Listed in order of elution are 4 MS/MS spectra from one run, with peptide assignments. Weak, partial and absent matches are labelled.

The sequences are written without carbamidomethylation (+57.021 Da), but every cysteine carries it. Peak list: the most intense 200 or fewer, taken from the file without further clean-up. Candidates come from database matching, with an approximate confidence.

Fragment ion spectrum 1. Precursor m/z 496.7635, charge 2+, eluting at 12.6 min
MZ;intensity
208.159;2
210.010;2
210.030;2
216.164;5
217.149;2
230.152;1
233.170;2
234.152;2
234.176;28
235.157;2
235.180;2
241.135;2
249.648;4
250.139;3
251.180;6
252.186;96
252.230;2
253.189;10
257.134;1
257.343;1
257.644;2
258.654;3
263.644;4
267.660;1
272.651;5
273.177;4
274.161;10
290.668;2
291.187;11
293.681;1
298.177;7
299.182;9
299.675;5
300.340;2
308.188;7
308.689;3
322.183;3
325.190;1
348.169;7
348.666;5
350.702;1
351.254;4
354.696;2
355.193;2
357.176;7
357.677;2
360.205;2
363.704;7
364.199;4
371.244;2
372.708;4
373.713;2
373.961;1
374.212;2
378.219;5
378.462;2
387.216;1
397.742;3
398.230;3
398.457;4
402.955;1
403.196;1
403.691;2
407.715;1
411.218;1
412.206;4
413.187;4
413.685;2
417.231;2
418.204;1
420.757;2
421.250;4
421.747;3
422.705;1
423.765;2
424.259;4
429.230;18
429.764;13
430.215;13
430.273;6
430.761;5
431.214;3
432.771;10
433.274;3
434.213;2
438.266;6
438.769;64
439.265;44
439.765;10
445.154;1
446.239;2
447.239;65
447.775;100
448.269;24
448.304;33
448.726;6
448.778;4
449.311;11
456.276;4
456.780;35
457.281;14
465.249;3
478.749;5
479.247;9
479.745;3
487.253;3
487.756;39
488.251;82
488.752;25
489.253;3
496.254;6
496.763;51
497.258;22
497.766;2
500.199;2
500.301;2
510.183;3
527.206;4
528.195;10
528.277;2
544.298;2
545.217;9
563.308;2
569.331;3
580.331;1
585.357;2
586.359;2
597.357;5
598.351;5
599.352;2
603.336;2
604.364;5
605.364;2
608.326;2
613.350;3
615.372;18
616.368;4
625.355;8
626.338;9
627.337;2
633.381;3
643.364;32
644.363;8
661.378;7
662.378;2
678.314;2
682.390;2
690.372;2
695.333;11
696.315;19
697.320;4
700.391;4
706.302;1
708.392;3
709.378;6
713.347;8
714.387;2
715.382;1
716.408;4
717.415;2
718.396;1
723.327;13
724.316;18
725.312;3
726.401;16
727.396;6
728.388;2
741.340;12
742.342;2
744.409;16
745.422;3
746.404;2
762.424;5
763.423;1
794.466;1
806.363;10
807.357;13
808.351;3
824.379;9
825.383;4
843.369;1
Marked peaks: 252.19 (y_2 +TK(+4.03)); 351.25 (y_3 +V); 448.30 (y_4 +P); 291.19 (b_2 +QR(+6.02)); 378.22 (b_3 +S); 545.22 (b_4 +S(+79.97)); 741.34 (b_6 +PV); 234.18 (y_2-H2O); 604.36 (y_6-H3PO4); 273.18 (b_2-H2O); 274.16 (b_2-NH3); 360.21 (b_3-H2O); 447.24 (b_4-H3PO4); 527.21 (b_4-H2O); 528.20 (b_4-NH3); 544.30 (b_5-H3PO4); 272.65 (b_5-H3PO4^2+); 643.36 (b_6-H3PO4); 723.33 (b_6-H2O); 724.32 (b_6-NH3); 322.18 (b_6-H3PO4^2+); 744.41 (b_7-H3PO4); 824.38 (b_7-H2O); 372.71 (b_7-H3PO4^2+); 413.19 (b_7-NH3^2+); 713.35 (a_6); 447.78 (precursor-H3PO4^2+); 487.76 (precursor-H2O^2+); 488.25 (precursor-NH3^2+); 496.76 (precursor^2+); 298.18 (internal PVT); 235.18 (y_2-H2O M+1); 253.19 (y_2 M+1); 413.69 (b_7-NH3^2+ M+1); 449.31 (y_4 M+1); 488.75 (precursor-NH3^2+ M+1); 489.25 (precursor-NH3^2+ M+2); 605.36 (y_6-H3PO4 M+1); 644.36 (b_6-H3PO4 M+1); 742.34 (b_6 M+1); 825.38 (b_7-H2O M+1)
Potential peptides:
1. QR(+6.02)SS(+79.97)PVTK(+4.03) (98%)
Molecular formula: C31[13C]6H64[2H]4N13O16P | Protein: Serine/arginine repetitive matrix protein 1 (SRRM1, Q8IYB3) | Organism: Homo sapiens | Observed mass: 991.512 Da

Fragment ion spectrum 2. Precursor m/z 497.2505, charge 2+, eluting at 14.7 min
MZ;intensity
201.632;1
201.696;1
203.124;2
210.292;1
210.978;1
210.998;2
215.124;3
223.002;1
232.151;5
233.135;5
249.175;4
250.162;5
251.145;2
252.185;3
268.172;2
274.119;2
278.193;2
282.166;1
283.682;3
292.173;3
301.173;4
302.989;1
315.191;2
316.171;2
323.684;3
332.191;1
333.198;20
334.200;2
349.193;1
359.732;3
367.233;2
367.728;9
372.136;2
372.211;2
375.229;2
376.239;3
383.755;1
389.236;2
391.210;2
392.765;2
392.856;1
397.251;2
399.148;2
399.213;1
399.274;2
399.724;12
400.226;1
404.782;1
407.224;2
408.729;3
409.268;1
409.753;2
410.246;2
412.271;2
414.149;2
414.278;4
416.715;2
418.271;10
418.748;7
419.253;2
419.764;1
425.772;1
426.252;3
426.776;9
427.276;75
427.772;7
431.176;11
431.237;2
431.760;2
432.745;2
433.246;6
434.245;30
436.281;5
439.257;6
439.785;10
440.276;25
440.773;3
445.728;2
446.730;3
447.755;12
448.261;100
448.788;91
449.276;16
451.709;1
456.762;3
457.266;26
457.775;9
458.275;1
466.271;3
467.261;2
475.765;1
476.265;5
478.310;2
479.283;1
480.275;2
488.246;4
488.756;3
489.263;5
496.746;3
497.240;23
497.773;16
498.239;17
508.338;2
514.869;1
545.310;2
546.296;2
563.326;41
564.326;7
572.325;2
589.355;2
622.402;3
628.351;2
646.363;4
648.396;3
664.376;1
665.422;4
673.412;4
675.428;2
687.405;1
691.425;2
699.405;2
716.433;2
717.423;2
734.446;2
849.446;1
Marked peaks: 268.17 (y_2 +SR(+6.02)); 466.27 (y_4 +PT); 563.33 (y_5 +P); 282.17 (y_5^2+); 250.16 (b_2 +SR(+6.02)); 431.18 (b_3 +T(+79.97)); 251.15 (y_2-NH3); 545.31 (y_5-H2O); 546.30 (y_5-NH3); 646.36 (y_6-H3PO4); 323.68 (y_6-H3PO4^2+); 232.15 (b_2-H2O); 233.14 (b_2-NH3); 333.20 (b_3-H3PO4); 414.15 (b_3-NH3); 628.35 (b_6-H3PO4); 448.26 (precursor-H3PO4^2+); 488.25 (precursor-H2O^2+); 334.20 (b_3-H3PO4 M+1); 564.33 (y_5 M+1)
Potential peptides:
1. SR(+6.02)T(+79.97)PPTSR(+6.02) (98%)
Molecular formula: C24[13C]12H65N14O16P | Protein: Serine/arginine repetitive matrix protein 2 (SRRM2, Q9UQ35) | Organism: Homo sapiens | Observed mass: 992.486 Da

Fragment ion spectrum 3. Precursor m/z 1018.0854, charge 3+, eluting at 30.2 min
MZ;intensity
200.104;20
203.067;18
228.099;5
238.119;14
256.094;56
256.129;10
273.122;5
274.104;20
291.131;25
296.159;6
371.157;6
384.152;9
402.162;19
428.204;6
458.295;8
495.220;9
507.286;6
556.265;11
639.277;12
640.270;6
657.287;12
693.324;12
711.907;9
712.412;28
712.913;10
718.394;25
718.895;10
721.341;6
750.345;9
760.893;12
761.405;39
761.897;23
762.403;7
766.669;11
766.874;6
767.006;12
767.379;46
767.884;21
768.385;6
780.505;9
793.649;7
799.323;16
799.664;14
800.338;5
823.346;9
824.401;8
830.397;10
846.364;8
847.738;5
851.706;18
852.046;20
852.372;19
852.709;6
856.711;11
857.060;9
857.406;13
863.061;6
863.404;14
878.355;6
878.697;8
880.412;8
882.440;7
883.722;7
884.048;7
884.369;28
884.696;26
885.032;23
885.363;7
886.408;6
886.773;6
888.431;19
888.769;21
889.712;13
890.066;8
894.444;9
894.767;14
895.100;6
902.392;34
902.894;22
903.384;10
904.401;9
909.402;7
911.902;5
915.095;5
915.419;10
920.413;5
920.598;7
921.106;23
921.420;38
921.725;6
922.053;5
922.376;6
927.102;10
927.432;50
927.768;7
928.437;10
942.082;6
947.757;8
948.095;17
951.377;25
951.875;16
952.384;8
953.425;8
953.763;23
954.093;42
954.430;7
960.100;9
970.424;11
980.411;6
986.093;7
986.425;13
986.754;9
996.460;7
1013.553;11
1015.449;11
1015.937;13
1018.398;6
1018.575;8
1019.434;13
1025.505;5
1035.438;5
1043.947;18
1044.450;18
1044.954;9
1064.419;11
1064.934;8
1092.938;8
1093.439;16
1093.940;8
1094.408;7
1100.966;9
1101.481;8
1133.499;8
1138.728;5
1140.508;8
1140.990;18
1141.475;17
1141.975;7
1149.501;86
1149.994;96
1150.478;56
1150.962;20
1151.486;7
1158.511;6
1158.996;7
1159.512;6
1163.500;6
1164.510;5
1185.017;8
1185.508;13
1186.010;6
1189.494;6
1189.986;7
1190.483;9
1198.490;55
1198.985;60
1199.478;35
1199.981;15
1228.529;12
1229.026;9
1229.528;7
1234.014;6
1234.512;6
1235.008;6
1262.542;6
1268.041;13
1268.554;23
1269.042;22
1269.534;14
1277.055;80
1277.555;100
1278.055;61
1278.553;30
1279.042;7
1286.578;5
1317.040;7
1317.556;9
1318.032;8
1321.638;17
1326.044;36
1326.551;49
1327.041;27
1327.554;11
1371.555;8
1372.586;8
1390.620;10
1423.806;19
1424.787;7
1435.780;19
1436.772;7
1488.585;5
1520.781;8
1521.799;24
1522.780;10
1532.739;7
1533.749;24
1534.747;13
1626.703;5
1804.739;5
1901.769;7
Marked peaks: 428.20 (y_3 +CSR(+6.02)); 556.27 (y_4 +Q); 693.32 (y_5 +H); 927.43 (y_7 +PH); 1488.59 (y_11); 1901.77 (y_16); 951.38 (y_16^2+); 1064.42 (y_18^2+ +PE); 1092.94 (y_19^2+ +G); 1198.49 (y_21^2+ +PN); 1234.01 (y_22^2+ +A); 1326.04 (y_24^2+ +PS); 203.07 (b_2 +DS); 274.10 (b_3 +A); 402.16 (b_4 +Q); 657.29 (b_7 +PSA); 996.46 (y_8-H3PO4); 1262.54 (y_10-H3PO4); 1390.62 (y_11-H3PO4); 902.39 (y_16-H3PO4^2+); 1015.45 (y_18-H3PO4^2+); 1043.95 (y_19-H3PO4^2+); 1100.97 (y_20-H3PO4^2+); 1149.50 (y_21-H3PO4^2+); 1189.49 (y_21-H2O^2+); 1185.02 (y_22-H3PO4^2+); 1228.53 (y_23-H3PO4^2+); 1277.06 (y_24-H3PO4^2+); 1317.04 (y_24-H2O^2+); 256.09 (b_3-H2O); 384.15 (b_4-H2O); 639.28 (b_7-H2O); 1133.50 (b_12-H2O); 1804.74 (b_19-NH3); 238.12 (internal PSA-H2O); 256.13 (internal PSA); 495.22 (internal PNGPE); 902.89 (y_16-H3PO4^2+ M+1); 928.44 (y_7 M+1); 951.88 (y_16^2+ M+1); 952.38 (y_16^2+ M+2); 1044.45 (y_19-H3PO4^2+ M+1); 1044.95 (y_19-H3PO4^2+ M+2); 1093.44 (y_19^2+ M+1); 1093.94 (y_19^2+ M+2); 1149.99 (y_21-H3PO4^2+ M+1); 1189.99 (y_21-H2O^2+ M+1); 1190.48 (y_21-H2O^2+ M+2); 1198.99 (y_21^2+ M+1); 1199.48 (y_21^2+ M+2); 1199.98 (y_21^2+ M+3); 1229.03 (y_23-H3PO4^2+ M+1); 1229.53 (y_23-H3PO4^2+ M+2); 1234.51 (y_22^2+ M+1); 1235.01 (y_22^2+ M+2); 1277.56 (y_24-H3PO4^2+ M+1); 1278.06 (y_24-H3PO4^2+ M+2); 1278.55 (y_24-H3PO4^2+ M+3); 1326.55 (y_24^2+ M+1)
Potential peptides:
1. DSAQPSAPNGPEPGGSDQEHS(+79.97)PHHQCSR(+6.02) (98%)
Molecular formula: C112[13C]6H177N42O50PS | Protein: Leucine-rich repeats and immunoglobulin-like domains protein 1 (LRIG1, Q96JA1) | Organism: Homo sapiens | Observed mass: 3051.234 Da

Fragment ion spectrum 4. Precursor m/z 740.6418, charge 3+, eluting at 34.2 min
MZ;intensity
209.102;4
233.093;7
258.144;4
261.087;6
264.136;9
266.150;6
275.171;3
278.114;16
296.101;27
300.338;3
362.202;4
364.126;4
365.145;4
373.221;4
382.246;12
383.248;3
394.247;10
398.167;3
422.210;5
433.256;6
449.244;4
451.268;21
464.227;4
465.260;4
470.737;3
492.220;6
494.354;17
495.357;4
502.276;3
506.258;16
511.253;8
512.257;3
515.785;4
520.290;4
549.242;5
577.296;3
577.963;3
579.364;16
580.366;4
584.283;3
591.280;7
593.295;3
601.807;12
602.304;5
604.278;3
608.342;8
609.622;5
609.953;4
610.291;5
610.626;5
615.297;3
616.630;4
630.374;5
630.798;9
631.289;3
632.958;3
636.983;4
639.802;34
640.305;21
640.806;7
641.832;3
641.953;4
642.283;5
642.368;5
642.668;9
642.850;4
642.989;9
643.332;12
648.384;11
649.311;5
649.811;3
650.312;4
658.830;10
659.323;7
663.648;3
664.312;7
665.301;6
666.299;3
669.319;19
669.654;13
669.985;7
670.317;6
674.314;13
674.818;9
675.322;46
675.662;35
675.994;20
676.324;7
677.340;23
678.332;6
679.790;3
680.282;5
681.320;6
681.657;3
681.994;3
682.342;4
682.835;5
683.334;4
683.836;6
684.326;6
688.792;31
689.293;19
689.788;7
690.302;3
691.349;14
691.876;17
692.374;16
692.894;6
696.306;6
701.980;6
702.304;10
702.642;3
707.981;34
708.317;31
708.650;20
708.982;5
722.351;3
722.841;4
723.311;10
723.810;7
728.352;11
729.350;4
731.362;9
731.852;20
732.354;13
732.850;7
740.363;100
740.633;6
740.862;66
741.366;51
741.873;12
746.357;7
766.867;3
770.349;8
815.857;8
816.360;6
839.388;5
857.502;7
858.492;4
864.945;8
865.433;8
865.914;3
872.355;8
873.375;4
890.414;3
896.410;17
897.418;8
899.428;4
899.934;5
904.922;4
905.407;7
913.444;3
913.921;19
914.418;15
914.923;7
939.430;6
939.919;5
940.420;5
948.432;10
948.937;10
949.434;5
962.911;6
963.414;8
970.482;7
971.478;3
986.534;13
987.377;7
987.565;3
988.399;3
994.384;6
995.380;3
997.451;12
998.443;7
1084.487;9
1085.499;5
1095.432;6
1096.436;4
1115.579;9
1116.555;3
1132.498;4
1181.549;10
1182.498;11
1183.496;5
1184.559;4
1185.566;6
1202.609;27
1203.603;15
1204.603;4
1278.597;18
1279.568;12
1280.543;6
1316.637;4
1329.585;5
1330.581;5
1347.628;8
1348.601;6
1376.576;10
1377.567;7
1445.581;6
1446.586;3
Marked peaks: 275.17 (y_2 +QK); 362.20 (y_3 +S); 449.24 (y_4 +S); 506.26 (y_5 +G); 669.32 (y_6 +Y); 994.38 (y_9 +GS(+79.97)T); 1095.43 (y_10 +T); 1376.58 (y_13 +PPS); 688.79 (y_13^2+); 962.91 (y_18^2+); 296.10 (b_2 +KS(+79.97)); 492.22 (b_4 +PV); 549.24 (b_5 +G); 677.34 (b_6 +K); 642.28 (b_12^2+); 258.14 (y_2-NH3); 839.39 (y_8-H3PO4); 896.41 (y_9-H3PO4); 997.45 (y_10-H3PO4); 1084.49 (y_11-H3PO4); 1181.55 (y_12-H3PO4); 591.28 (y_12-H3PO4^2+); 1278.60 (y_13-H3PO4); 639.80 (y_13-H3PO4^2+); 679.79 (y_13-H2O^2+); 680.28 (y_13-NH3^2+); 1445.58 (y_14-H3PO4); 723.31 (y_14-H3PO4^2+); 815.86 (y_16-H3PO4^2+); 913.92 (y_18-H3PO4^2+); 394.25 (b_4-H3PO4); 451.27 (b_5-H3PO4); 579.36 (b_6-H3PO4); 746.36 (b_7-H3PO4); 422.21 (b_8-H3PO4^2+); 470.74 (b_9-H3PO4^2+); 1185.57 (b_12-H3PO4); 593.30 (b_12-H3PO4^2+); 988.40 (b_19-H3PO4^2+); 464.23 (a_4); 707.98 (precursor-H3PO4^3+); 364.13 (internal S(+79.97)PV); 382.25 (internal PVGK); 383.25 (internal PVGK M+1); 580.37 (b_6-H3PO4 M+1); 640.31 (y_13-H3PO4^2+ M+1); 640.81 (y_13-H3PO4^2+ M+2); 670.32 (y_6 M+1); 689.29 (y_13^2+ M+1); 708.32 (precursor-H3PO4^3+ M+1); 708.65 (precursor-H3PO4^3+ M+2); 708.98 (precursor-H3PO4^3+ M+3); 723.81 (y_14-H3PO4^2+ M+1); 816.36 (y_16-H3PO4^2+ M+1); 897.42 (y_9-H3PO4 M+1); 914.42 (y_18-H3PO4^2+ M+1); 914.92 (y_18-H3PO4^2+ M+2); 963.41 (y_18^2+ M+1); 995.38 (y_9 M+1); 1085.50 (y_11-H3PO4 M+1); 1096.44 (y_10 M+1); 1446.59 (y_14-H3PO4 M+1)
Potential peptides:
1. KS(+79.97)PVGKS(+79.97)PPSTGS(+79.97)TYGSSQK (55%)
2. KS(+79.97)PVGKS(+79.97)PPSTGST(+79.97)YGSSQK (40%)
Protein: Thyroid hormone receptor-associated protein 3 (THRAP3, Q9Y2W1) | Organism: Homo sapiens | Observed mass: 2218.904 Da

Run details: The sample was prepared from Homo sapiens. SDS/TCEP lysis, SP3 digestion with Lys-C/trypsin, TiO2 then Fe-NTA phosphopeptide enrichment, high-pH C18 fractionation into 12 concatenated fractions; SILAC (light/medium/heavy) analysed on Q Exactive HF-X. Digest: trypsin. Note that the data were acquired on Q Exactive HF-X with HCD fragmentation.